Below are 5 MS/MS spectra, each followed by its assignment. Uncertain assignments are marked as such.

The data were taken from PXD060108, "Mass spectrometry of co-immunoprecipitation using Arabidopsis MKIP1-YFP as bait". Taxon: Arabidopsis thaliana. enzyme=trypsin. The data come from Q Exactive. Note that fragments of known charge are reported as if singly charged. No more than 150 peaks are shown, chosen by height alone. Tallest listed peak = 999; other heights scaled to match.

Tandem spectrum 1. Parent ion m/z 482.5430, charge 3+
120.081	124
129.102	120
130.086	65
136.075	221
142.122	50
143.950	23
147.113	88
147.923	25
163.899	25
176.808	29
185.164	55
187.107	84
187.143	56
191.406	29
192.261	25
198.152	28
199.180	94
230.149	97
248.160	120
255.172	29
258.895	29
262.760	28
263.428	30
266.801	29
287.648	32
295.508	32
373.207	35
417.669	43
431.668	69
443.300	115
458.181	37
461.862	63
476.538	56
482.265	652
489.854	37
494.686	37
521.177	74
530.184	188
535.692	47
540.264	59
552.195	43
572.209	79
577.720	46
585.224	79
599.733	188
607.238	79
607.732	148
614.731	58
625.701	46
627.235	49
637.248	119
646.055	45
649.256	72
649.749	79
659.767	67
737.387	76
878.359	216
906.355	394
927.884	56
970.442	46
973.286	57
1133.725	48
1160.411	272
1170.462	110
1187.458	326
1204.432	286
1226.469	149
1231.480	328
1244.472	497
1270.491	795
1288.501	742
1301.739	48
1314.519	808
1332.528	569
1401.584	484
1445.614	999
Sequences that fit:
1. LTYYTPEYETK plus a calcium ion in place of two protons (+37.947 Da), site not determined, 0.90
Marked peaks:
- 129.102: y1-H2O
- 130.086: y1-NH3
- 136.075: Y immonium
- 147.113: y1
- 187.143: a2
- 230.149: y2-H2O
- 248.160: y2
- 476.538: p-H2O(3+)
- 540.264: y4
- 607.238: y9-H2O(2+)
- 607.732: y9-NH3(2+)
- 878.359: a7
- 906.355: b7
- 1231.480: y9
- 1314.519: y10-H2O
- 1332.528: y10
- 1445.614: p

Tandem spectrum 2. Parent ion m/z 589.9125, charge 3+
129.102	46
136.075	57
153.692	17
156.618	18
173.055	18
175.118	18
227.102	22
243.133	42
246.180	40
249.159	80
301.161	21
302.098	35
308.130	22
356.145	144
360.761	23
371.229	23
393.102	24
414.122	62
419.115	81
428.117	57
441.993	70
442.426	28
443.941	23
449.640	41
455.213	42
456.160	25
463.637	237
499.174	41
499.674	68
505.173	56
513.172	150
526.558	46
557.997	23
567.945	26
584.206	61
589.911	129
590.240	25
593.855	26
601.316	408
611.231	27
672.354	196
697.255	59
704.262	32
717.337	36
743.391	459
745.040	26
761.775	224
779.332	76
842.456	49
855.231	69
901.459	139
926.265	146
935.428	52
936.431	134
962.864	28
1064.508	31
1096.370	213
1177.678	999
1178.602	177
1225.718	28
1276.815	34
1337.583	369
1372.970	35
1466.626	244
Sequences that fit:
1. DGEEGEEAAVAAPEEVK with a calcium ion in place of two protons (+37.947 Da); the site is not settled, 0.90
From protein: Small ribosomal subunit protein eS8z (RPS8A, Q93VG5)
Marked peaks:
- 129.102: y1-H2O
- 173.055: b2
- 246.180: y2
- 301.161: y5(2+)
- 302.098: b3
- 356.145: internal PEE
- 455.213: internal PEEV
- 589.911: p(3+)
- 590.240: p(3+)+i
- 601.316: y5
- 672.354: y6
- 743.391: y7
- 842.456: y8
- 855.231: b8
- 926.265: b9
- 1096.370: b11
- 1337.583: y13
- 1466.626: y14

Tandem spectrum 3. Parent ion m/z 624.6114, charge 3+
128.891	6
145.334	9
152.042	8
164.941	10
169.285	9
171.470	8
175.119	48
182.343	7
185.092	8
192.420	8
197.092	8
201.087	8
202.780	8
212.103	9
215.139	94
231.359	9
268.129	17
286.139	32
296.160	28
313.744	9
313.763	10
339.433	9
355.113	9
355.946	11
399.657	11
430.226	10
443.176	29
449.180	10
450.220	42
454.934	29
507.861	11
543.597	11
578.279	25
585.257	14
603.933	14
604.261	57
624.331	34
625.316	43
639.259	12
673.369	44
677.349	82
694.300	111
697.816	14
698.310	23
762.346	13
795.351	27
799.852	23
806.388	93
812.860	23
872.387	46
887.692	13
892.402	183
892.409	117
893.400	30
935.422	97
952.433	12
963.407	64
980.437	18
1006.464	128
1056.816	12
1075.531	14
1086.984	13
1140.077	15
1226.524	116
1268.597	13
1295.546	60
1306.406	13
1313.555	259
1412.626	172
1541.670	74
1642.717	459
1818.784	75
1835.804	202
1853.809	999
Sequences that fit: no peptide assigned

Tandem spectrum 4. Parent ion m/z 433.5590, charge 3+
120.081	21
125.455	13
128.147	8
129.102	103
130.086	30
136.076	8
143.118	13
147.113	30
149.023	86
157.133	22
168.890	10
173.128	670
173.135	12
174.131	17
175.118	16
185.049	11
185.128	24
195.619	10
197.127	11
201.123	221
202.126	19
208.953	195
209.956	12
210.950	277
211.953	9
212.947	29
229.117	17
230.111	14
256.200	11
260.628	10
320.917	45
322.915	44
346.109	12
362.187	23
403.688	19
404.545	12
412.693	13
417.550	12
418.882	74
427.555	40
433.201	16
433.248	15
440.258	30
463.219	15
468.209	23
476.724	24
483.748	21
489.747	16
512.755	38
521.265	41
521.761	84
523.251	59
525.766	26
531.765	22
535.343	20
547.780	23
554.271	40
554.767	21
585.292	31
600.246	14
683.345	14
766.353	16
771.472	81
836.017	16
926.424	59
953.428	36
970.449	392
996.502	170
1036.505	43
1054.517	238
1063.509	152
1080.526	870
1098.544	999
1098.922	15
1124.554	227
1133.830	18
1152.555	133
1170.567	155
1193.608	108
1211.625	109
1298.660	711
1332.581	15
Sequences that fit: unidentified

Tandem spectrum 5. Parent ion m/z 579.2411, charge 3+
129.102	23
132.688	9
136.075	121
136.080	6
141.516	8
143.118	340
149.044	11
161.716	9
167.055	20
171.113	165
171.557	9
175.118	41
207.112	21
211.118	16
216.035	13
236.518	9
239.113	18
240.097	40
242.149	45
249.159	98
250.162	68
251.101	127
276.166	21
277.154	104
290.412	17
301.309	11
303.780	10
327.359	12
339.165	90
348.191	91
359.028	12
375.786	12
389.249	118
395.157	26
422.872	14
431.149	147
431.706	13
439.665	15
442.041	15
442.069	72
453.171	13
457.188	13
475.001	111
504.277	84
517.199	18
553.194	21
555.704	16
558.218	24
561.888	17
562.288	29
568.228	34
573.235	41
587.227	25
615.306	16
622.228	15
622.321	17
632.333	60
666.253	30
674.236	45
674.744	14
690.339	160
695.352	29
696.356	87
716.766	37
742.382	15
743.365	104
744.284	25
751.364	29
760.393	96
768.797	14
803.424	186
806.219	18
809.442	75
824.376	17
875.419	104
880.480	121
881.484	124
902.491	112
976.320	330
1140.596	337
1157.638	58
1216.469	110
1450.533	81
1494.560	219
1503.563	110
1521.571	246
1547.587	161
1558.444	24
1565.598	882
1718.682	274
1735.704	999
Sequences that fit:
1. GLAYDTSDDQQDITR and a calcium ion in place of two protons (+37.947 Da), position not fixed by the fragments, 0.90
Marked peaks:
- 136.075: Y immonium
- 143.118: a2
- 171.113: b2
- 175.118: y1
- 242.149: b3
- 276.166: y2
- 348.191: internal LAY
- 389.249: y3
- 504.277: y4
- 558.218: y9(2+)
- 573.235: p-H2O(3+)
- 615.306: y5-NH3
- 632.333: y5
- 666.253: y11(2+)
- 742.382: y6-H2O
- 743.365: y6-NH3
- 760.393: y6
- 875.419: y7
- 976.320: b9
- 1216.469: y10
- 1494.560: y12
- 1547.587: y13-H2O
- 1565.598: y13
- 1735.704: p